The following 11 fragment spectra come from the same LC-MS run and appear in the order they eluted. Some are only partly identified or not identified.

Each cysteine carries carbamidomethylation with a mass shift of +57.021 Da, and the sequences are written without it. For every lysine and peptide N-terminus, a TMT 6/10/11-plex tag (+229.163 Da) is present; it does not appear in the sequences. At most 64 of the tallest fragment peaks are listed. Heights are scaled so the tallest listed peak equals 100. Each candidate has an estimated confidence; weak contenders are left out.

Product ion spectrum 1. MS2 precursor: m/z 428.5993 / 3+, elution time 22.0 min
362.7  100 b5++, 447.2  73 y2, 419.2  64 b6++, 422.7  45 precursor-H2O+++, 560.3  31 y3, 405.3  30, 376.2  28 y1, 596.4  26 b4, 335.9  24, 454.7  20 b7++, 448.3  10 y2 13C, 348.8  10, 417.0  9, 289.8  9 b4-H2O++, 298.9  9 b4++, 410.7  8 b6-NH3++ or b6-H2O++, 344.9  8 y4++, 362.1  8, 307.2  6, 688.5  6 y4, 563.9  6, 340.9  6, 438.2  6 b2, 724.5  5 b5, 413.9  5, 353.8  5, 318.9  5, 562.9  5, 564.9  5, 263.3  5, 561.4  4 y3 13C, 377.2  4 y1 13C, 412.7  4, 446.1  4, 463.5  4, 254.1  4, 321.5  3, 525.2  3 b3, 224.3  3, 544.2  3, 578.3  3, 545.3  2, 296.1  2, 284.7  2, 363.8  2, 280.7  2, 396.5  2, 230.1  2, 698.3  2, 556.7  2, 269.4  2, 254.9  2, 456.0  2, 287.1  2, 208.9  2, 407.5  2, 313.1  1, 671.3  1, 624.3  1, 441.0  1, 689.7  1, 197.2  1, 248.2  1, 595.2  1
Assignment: AHSAQIAK
Conf.: very strong, 99%
Modified residues: only the fixed ones | Mass error: -0.2 ppm | Explained intensity: 70% | Order not shown by the fragments: A1-H2

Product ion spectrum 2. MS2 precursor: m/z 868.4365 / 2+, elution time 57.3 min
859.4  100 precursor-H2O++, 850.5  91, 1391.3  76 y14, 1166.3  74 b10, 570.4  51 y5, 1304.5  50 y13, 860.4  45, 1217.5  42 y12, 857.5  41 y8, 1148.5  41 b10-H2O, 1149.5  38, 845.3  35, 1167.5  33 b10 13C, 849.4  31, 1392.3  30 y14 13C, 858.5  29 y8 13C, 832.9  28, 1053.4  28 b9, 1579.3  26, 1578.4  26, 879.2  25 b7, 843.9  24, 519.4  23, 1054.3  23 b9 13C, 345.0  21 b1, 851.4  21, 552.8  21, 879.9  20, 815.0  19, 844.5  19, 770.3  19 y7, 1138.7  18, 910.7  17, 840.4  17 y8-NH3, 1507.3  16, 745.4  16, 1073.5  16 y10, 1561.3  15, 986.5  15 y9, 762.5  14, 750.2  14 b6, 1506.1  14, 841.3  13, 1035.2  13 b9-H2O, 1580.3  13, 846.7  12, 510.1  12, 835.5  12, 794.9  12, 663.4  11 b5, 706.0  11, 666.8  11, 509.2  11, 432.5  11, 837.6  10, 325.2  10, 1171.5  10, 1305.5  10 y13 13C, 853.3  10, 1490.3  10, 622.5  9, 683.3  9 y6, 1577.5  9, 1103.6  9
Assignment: N(+0.98)SSGSSESSLPNLAR
Conf.: very strong, 99%
Modified residues: deamidation on N1 | Mass error: -0.2 ppm | Explained intensity: 50% | Order not shown by the fragments: G4-S5, P11-R15

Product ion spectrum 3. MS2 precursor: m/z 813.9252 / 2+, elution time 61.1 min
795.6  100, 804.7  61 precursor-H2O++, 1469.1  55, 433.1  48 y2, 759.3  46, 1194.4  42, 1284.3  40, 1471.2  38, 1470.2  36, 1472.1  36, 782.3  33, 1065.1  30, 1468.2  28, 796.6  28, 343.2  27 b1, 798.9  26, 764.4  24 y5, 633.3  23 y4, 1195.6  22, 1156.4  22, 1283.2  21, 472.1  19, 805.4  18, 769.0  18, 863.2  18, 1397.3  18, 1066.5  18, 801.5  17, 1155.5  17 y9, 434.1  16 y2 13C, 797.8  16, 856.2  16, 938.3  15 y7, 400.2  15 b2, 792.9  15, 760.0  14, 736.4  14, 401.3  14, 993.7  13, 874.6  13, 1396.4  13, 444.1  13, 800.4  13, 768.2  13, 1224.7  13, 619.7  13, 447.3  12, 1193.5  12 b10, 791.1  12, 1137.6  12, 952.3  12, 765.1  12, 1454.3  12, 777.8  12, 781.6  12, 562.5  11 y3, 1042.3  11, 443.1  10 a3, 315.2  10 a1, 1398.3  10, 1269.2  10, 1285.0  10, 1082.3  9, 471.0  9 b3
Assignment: LGAGCSSMAEGK picked at isotope +1
Conf.: very strong, 99%
Modified residues: only the fixed ones | Explained intensity: 22% | Order not shown by the fragments: G4-C5, G11-K12

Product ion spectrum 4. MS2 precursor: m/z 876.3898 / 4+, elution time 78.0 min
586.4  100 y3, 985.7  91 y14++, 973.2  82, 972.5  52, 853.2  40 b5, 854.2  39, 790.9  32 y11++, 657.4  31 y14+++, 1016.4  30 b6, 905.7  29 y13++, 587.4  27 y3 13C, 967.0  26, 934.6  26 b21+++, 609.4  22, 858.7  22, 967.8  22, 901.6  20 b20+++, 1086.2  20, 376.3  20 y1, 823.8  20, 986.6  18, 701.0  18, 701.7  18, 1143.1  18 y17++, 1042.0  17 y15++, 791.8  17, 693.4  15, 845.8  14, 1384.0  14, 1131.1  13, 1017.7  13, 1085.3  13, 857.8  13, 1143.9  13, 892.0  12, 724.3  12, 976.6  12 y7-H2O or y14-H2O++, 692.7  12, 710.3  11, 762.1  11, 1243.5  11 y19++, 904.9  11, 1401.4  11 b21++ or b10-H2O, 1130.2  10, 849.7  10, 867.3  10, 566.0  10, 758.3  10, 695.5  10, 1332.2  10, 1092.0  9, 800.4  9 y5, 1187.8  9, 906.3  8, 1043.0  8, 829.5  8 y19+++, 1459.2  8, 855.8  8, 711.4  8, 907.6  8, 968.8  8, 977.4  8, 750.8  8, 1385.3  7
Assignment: CENGYYNSDSICTQCECHGHVDPIK picked at isotope +1
Conf.: very strong, 98%
Modified residues: only the fixed ones | Explained intensity: 43% | Order not shown by the fragments: C1-Y5, N7-S8, D9-S10, T13-Q14, C15-H20, P23-I24

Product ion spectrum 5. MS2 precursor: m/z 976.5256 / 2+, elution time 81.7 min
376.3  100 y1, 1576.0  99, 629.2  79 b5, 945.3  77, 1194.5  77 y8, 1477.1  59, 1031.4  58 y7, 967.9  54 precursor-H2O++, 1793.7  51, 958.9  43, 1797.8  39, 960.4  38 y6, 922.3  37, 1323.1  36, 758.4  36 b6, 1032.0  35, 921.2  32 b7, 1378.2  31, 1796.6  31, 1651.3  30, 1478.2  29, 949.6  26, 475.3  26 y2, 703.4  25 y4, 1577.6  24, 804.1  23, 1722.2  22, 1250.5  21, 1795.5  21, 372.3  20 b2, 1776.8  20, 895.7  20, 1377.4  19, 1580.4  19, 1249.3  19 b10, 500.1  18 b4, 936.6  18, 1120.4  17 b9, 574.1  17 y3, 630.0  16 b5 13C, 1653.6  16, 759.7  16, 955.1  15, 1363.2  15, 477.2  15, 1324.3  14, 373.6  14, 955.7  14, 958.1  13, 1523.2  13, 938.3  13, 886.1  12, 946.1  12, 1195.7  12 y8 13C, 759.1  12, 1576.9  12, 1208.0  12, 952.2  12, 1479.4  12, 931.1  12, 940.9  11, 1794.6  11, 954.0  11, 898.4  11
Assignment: AAGAEEYAQQ(+0.98)EVVK
Conf.: strong, 95%
Also possible: AAGAEEYAQ(+0.98)QEVVK - very weak, 5%
Modified residues: deamidation on Q10 | Mass error: +3.2 ppm | Explained intensity: 36% | Order not shown by the fragments: A1-A2, G3-A4

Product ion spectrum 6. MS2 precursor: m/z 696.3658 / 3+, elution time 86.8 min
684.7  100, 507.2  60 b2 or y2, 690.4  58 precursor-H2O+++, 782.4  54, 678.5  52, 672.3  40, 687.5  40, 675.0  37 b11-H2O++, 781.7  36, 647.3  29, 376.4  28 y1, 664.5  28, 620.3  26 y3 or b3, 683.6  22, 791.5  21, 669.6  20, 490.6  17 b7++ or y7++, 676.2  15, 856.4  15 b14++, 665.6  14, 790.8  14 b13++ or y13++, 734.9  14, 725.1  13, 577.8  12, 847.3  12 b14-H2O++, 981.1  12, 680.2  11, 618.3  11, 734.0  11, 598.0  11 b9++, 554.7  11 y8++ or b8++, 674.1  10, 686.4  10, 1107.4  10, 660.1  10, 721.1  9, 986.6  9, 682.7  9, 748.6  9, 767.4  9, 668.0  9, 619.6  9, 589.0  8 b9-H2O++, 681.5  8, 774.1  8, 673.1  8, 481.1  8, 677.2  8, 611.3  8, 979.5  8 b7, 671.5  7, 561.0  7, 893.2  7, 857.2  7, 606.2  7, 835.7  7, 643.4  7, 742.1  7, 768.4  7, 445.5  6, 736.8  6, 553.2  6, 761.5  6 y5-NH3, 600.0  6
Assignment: NYISNSAQSN(+0.98)GTLMK
Conf.: strong, 90%
Also possible: N(+0.98)YISNSAQSNGTLMK - very weak, 5%
Modified residues: deamidation on N10 | Mass error: -0.7 ppm | Explained intensity: 28% | Order not shown by the fragments: N1-A7, Q8-S9, N10-M14

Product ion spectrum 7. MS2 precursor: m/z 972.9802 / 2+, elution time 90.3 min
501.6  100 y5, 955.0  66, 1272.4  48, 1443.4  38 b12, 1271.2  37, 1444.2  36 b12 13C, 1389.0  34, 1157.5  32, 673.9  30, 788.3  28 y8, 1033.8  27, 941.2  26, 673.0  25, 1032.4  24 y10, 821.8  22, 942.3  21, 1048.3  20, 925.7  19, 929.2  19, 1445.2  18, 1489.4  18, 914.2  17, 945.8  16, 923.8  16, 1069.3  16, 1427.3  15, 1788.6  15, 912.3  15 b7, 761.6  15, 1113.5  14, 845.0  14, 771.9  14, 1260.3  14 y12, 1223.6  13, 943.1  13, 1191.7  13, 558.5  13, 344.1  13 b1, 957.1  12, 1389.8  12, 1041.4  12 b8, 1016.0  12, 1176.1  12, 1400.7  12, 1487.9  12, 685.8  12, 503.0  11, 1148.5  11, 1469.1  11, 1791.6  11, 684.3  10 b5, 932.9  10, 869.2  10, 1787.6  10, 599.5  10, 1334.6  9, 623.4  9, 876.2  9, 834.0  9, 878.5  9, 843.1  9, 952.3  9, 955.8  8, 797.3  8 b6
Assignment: NLVGALDEDDGDSPAAR picked at isotope +1
Conf.: very strong, 99%
Modified residues: only the fixed ones | Explained intensity: 25% | Order not shown by the fragments: L2-A5, D10-D12, S13-R17

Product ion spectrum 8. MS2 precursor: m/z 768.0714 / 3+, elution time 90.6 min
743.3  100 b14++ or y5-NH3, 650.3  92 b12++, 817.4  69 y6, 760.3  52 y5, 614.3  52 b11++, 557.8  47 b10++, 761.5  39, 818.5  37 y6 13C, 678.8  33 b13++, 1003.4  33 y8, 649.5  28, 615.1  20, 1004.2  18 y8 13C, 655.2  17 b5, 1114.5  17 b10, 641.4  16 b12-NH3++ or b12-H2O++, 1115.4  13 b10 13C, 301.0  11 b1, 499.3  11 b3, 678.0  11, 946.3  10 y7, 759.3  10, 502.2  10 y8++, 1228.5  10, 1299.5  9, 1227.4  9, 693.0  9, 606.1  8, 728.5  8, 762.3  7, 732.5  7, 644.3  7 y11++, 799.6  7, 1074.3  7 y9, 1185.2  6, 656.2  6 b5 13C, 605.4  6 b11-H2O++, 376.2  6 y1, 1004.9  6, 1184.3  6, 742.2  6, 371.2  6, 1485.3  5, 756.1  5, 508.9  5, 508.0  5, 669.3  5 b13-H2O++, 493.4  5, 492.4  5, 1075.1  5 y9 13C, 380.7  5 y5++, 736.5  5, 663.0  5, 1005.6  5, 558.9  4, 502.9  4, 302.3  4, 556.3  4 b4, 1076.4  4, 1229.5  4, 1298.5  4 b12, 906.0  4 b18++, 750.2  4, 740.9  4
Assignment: APTGVDSTGVIAGEGPGDDK picked at isotope +1
Conf.: very strong, 99%
Modified residues: only the fixed ones | Explained intensity: 71% | Order not shown by the fragments: P2-T3, D6-G9, P16-D18

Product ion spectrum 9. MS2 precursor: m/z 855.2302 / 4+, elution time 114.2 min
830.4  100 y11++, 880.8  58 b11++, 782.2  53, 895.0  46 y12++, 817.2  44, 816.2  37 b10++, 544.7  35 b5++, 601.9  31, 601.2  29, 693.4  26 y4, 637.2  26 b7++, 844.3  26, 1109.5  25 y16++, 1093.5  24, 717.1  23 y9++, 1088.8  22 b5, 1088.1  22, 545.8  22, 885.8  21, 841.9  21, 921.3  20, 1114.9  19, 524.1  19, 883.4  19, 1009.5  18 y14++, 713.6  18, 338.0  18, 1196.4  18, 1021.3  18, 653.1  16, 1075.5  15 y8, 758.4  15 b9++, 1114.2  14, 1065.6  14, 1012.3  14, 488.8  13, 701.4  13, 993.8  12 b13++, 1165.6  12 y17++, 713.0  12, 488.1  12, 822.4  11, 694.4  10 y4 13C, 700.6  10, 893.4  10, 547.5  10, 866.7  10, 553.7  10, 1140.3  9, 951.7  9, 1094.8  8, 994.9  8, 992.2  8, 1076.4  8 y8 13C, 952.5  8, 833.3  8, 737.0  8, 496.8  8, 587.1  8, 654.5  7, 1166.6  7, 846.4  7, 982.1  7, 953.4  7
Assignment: KPYQLIAQDN(+0.98)EPEKPVADSETK
Conf.: strong, 95%
Modified residues: deamidation on N10 | Mass error: +1.9 ppm | Explained intensity: 40% | Order not shown by the fragments: K1-L5, P12-E13, P15-D18, S19-K22

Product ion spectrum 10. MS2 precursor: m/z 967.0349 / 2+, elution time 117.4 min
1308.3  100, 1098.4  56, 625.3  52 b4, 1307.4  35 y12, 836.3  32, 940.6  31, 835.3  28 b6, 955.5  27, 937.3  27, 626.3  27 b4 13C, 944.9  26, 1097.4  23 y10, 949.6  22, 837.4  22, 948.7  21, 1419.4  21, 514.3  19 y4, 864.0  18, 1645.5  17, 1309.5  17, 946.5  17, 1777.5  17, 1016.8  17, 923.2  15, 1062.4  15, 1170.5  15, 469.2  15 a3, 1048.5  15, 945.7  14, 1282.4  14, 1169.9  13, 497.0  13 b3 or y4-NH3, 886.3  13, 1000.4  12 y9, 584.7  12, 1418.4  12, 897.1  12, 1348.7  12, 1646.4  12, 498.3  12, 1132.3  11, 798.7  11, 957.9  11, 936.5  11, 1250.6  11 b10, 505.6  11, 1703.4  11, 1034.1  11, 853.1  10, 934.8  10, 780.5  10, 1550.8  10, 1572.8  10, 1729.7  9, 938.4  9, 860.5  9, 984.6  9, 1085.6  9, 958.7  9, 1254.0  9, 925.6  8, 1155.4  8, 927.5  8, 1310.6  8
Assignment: GPLQPLPGTCPAPEIR picked at isotope +1
Conf.: moderate, 80%
Also possible: none of these - very weak, 20%

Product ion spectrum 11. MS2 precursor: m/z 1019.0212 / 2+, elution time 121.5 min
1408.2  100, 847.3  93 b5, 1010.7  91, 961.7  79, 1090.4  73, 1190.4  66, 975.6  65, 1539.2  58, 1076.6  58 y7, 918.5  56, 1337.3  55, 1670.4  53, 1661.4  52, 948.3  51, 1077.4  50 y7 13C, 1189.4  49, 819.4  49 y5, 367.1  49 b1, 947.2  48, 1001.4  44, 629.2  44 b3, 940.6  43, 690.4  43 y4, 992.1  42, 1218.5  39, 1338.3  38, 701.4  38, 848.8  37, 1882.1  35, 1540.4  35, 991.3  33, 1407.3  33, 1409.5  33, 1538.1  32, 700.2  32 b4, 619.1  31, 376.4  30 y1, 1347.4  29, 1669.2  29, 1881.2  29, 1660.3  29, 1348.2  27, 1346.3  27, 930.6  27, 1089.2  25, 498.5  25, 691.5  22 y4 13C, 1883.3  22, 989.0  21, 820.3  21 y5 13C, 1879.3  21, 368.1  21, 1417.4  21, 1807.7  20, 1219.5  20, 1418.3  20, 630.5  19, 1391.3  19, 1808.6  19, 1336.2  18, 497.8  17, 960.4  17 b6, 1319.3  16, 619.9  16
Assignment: HMMAFIEQEANEK picked at isotope +1
Conf.: very strong, 98%
Modified residues: only the fixed ones | Explained intensity: 21% | Order not shown by the fragments: E7-Q8, A10-E12

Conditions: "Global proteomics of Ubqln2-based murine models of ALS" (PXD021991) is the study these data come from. Species in the dataset: Homo sapiens and Mus musculus. The study asks how loss or mutation of the proteasome shuttle UBQLN2, linked to familial ALS/FTD, changes the proteome of mouse neural tissue. This dataset is one TMT10-plex of hippocampus from Ubqln2 knockout and wild-type littermate male mice. It was split into 12 high-pH reversed-phase fractions, each analysed by SPS-MS3. Conditions of this sample: material: hippocampus; tmt channels: Ubqln2 knockout and wild type littermates mixed; method: TMT10-plex SPS-MS3, Orbitrap Fusion; fraction: 8. The digest was prepared with trypsin. The fragments were produced by CID. Fragment tolerance: 0.5 m/z.